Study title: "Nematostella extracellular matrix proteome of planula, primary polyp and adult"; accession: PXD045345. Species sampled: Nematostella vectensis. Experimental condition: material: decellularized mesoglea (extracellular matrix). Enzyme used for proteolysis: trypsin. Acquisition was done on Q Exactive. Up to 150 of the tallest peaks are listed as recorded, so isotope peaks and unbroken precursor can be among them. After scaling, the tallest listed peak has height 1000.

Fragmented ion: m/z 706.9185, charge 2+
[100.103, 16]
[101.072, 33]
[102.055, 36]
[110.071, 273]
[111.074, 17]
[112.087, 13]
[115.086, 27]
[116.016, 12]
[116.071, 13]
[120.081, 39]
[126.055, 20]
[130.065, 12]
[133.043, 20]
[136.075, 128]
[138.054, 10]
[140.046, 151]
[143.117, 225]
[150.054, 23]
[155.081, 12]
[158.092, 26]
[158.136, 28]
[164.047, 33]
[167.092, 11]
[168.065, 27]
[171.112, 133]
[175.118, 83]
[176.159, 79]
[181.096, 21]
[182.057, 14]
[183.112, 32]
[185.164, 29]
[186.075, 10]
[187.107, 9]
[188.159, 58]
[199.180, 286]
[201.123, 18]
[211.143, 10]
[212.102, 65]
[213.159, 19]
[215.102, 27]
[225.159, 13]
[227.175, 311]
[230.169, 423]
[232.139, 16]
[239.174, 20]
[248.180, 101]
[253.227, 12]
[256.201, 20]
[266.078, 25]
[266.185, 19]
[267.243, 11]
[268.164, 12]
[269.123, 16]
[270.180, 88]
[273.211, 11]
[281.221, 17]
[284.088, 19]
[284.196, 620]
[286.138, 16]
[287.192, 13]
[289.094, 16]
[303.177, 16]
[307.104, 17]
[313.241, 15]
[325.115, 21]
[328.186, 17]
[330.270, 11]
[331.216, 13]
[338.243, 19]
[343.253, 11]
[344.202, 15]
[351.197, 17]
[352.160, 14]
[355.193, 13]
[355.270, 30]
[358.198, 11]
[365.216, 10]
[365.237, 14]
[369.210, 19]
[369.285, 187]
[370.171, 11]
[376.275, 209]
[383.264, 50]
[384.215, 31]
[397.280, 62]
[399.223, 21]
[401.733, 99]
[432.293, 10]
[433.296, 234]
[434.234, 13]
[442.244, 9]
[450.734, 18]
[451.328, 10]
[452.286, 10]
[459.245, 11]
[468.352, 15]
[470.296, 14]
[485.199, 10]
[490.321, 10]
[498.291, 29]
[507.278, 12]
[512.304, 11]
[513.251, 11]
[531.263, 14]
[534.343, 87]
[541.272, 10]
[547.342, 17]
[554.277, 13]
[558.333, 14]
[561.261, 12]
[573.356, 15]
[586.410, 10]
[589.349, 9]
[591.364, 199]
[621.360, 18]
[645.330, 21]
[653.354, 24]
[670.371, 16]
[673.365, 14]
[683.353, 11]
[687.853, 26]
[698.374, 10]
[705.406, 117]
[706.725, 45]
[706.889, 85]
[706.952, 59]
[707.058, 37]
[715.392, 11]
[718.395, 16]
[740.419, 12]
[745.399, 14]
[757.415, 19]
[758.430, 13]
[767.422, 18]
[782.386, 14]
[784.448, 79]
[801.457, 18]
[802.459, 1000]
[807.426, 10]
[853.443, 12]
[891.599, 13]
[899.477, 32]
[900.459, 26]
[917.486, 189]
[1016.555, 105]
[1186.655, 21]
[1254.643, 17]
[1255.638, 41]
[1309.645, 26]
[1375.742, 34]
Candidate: LLGIVDPNGTGK(tmt)
Estimated probability: 99%
Precursor error: -0.9 ppm | Bond coverage: 9 of 11 | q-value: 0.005 | Neutral mass: 1411.822 Da | Stretches of unproven order: P7-N8
Ions assigned: 143.117 = internal LG-CO | 171.112 = internal LG | 185.164 = internal IV-CO | 187.107 = internal VD-CO | 199.180 = a2+ | 212.102 = internal PN | 213.159 = internal IV | 215.102 = internal VD | 227.175 = b2+ | 230.169 = intact tag | 256.201 = a3+ | 266.185 = b3-H2O+ | 269.123 = internal PNG | 270.180 = internal GIV | 284.196 = b3+ | 328.186 = internal IVD | 369.285 = a4+ | 370.171 = internal PNGT | 376.275 = y1+ | 383.264 = internal LGIV | 397.280 = b4+ | 401.733 = y6++ | 433.296 = y2+ | 450.734 = y7-NH3++ | 459.245 = y7++ | 534.343 = y3+ | 573.356 = y4-H2O+ | 591.364 = y4+ | 784.448 = y6-H2O+ | 802.459 = y6+ | 899.477 = y7-H2O+ | 900.459 = y7-NH3+ | 917.486 = y7+ | 1016.555 = y8+ | 1186.655 = y10+